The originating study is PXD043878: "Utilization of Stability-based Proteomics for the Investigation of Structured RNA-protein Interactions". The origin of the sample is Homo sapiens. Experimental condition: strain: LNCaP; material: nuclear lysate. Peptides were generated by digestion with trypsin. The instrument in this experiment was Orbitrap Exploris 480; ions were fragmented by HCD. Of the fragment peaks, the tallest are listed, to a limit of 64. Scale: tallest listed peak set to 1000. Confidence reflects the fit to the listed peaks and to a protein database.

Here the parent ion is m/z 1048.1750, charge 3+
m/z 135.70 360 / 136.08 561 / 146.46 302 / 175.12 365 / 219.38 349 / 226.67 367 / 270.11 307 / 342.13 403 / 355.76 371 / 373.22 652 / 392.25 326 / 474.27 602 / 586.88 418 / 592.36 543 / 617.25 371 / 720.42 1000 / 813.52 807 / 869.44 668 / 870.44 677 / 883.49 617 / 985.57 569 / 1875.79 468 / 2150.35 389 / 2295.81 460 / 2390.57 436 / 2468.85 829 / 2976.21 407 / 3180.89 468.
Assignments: Y immonium (136.08), y(1) (175.12), int. PDG (270.11), y(3) (373.22), b(1) (392.25), y(4) (474.27), b(3) (592.36), b(4) (720.42), y(7) (813.52), b(5) (883.49), y(9) (985.57)
Sequence: [TMTpro]-SSLQYSSPAPDGC[Methylthio]GDQTLGDLLLTPTR (confidence 90%)
Modified residues: a TMTpro tag on the N-terminus and methylthio (MMTS) blocking on C13; Precursor mass error: -8.0 ppm; Cleavages seen: 9 of 26; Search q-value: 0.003; From protein: Trifunctional purine biosynthetic protein adenosine-3 (GART, P22102); Residues: 634-660; Neutral mass: 3141.503 Da; Stretches of unproven order: S2-L3, S6-L18, G19-D20, P25-T26